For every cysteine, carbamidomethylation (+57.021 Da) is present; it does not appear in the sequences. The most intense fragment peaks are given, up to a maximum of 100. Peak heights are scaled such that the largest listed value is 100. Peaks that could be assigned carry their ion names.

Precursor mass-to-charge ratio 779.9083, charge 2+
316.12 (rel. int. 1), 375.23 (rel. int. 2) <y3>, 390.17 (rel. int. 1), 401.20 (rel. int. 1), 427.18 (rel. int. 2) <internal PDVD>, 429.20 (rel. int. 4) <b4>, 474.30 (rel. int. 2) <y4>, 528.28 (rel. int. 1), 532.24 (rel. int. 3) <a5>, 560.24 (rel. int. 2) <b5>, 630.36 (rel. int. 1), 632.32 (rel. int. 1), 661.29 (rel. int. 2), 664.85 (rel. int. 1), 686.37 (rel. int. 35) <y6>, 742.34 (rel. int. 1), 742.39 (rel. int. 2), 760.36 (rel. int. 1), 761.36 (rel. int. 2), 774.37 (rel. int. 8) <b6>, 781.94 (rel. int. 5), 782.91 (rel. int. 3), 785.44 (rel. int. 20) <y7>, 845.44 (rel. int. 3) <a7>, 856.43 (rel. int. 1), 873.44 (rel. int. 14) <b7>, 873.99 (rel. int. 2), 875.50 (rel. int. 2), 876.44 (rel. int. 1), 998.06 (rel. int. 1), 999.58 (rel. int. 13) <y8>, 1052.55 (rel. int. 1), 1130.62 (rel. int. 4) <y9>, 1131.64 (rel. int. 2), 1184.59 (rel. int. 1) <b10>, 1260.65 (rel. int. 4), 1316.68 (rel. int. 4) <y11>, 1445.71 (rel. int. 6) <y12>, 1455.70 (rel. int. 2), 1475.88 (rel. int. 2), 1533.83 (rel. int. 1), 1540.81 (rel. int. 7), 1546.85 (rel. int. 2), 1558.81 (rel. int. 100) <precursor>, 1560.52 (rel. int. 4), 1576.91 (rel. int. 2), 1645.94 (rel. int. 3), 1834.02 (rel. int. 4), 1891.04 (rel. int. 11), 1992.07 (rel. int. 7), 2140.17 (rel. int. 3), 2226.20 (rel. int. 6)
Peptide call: IEGEMK(+86.04)VPDVDIK
P(correct): 0.90
Modifications: hydroxyisobutyrylation on K6 | Monoisotopic mass: 1557.7960 Da | Precursor mass error: +3.9 ppm | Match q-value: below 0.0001 | Taxon: Mus musculus | Precursor neutral mass: 1557.802 Da | Residues whose order the peaks leave open: G3-E4, P8-D9, D11-K13

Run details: Sample organism: Mus musculus. The sample: material: kidney. The peptides result from digestion with trypsin. The instrument in this experiment was timsTOF Pro. These are deconvoluted peaks, so an ion of higher charge, the precursor included, can appear at its 1+ m/z.